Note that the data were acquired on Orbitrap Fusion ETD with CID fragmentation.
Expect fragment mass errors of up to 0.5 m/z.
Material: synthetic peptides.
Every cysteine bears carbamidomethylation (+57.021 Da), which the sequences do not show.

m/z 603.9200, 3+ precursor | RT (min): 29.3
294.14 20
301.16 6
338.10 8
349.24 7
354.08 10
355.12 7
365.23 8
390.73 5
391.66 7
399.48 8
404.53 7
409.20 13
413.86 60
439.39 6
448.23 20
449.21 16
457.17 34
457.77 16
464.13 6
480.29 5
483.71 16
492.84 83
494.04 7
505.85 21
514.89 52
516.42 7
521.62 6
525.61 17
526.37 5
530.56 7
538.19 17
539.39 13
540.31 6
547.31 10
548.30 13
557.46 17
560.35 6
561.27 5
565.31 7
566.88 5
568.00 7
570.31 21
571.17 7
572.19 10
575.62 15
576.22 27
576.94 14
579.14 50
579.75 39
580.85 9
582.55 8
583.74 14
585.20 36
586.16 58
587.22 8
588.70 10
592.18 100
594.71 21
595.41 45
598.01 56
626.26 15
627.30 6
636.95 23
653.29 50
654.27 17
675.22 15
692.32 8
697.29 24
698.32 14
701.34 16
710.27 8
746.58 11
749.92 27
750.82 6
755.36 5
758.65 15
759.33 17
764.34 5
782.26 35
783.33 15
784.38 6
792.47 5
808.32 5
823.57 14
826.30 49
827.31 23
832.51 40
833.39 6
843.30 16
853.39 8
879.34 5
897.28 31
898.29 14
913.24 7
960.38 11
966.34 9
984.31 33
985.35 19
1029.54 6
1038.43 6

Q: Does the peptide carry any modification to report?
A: No reportable modification.

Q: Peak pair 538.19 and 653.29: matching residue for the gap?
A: The spacing comes out at 115.10. That corresponds to aspartate (D), residue mass 115.03.

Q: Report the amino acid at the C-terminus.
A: K, lysine.

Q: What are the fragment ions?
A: 294.14 = y2 +FK; 409.20 = y3 +D; 538.19 = y4 +E; 653.29 = y5 +D; 782.26 = y6 +E; 391.66 = y6 2+; 897.28 = y7 +D; 984.31 = y8 +S; 492.84 = y8 2+; 557.46 = y9 2+ +E; 755.36 = y13 2+; 301.16 = b2 +YH; 626.26 = b5 +LPD; 697.29 = b6 +A; 826.30 = b7 +E; 413.86 = b7 2+; 457.17 = b8 2+ +S; 514.89 = b9 2+ +D; 579.14 = b10 2+ +E; 636.95 = b11 2+ +D; 701.34 = b12 2+ +E; 758.65 = b13 2+ +D; 832.51 = b14 2+ +F; 764.34 = y6-H2O; 808.32 = b7-H2O; 448.23 = b8-H2O 2+; 505.85 = b9-H2O 2+; 570.31 = b10-H2O 2+; 749.92 = b13-H2O 2+; 598.01 = p-H2O 3+; 627.30 = b5 13C; 654.27 = y5 13C; 698.32 = b6 13C; 783.33 = y6 13C; 827.31 = b7 13C; 898.29 = y7 13C; 985.35 = y8 13C

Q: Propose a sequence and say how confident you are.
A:
- YHLPDAESDEDEDFK | very strong, 99%

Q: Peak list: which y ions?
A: y2, y3, y4, y5, y6, y7, y8, y9 and y13.

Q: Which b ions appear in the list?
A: b2, b5, b6, b7, b8, b9, b10, b11, b12, b13 and b14.

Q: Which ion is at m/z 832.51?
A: The ion observed at m/z 832.51 is b14 2+. It represents the first 14 residues (YHLPDAESDEDEDF), charge 2+.